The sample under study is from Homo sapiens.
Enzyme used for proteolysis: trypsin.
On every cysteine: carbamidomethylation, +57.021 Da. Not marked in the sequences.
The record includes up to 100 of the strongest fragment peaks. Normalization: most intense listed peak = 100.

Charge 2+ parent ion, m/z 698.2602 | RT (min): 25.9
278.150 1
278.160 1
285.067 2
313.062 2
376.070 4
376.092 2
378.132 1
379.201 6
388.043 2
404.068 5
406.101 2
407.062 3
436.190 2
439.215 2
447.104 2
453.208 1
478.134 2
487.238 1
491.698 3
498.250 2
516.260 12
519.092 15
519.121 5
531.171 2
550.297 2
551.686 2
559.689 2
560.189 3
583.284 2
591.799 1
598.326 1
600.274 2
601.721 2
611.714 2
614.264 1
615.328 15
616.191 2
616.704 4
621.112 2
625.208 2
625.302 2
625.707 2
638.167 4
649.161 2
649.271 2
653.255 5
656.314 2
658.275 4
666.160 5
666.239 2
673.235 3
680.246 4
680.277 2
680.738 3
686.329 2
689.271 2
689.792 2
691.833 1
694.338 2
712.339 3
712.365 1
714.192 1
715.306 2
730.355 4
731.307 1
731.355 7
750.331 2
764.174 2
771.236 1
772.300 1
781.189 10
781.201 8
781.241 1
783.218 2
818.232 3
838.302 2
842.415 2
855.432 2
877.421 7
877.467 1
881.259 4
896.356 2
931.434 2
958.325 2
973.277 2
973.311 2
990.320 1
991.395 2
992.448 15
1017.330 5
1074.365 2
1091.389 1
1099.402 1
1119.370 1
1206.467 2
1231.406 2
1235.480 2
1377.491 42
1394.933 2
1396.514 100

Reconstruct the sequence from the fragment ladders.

Precursor record: m/z 698.2602 | charge 2+ | neutral mass 1394.506 Da.

y ions: C-terminus first, starting mass water plus a proton (19.018):
y2 278.150: +259.132 = possibly K + M
y3 379.201: +101.051 = T
y4 516.260: +137.059 = H
y5 615.328: +99.068 = V
y6 730.355: +115.027 = D
y7 877.421: +147.066 = F
y8 992.448: +115.027 = D
y9 1235.480: +243.032 = Y(+79.97)
Interval from the last y ion to the full peptide (MH+): 160.03 = C(+57.02)

b series (read from the N-terminus; start 1.007, a proton):
b? 404.068: +403.061 = a stretch of undetermined residues
b? 519.092: +115.024 = D
b? 666.160: +147.068 = F
b? 781.189: +115.029 = D
b? 1017.330: +236.141 = possibly H + V
Going from the last b ion to the whole peptide (MH+ minus water): 360.17 = a stretch of undetermined residues

Together the steps give CY(+79.97)DFDVHT(259.132 Da), with each open stretch written as its mass.

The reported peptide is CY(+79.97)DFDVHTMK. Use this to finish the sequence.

259.132 Da is MK, whose residues add up to 259.135.
Calculated mass 1394.504 Da; observed 1394.506 Da.

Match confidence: high
Annotation: 278.150 is y2+, 376.070 is a2+, 378.132 is int(DFD), 379.201 is y3+, 404.068 is b2+, 439.215 is y7++, 453.208 is int(DVHT), 498.250 is y4-H2O+, 516.260 is y4+, 519.092 is b3+, 559.689 is b8++, 560.189 is b8++ M+1, 615.328 is y5+, 625.208 is b9++, 625.707 is b9++ M+1, 638.167 is a4+, 649.271 is precursor-H3PO4++, 666.160 is b4+, 712.339 is y6-H2O+, 730.355 is y6+, 781.189 is b5+, 877.421 is y7+, 992.448 is y8+, 1017.330 is b7+, 1231.406 is b9-H2O+, 1235.480 is y9+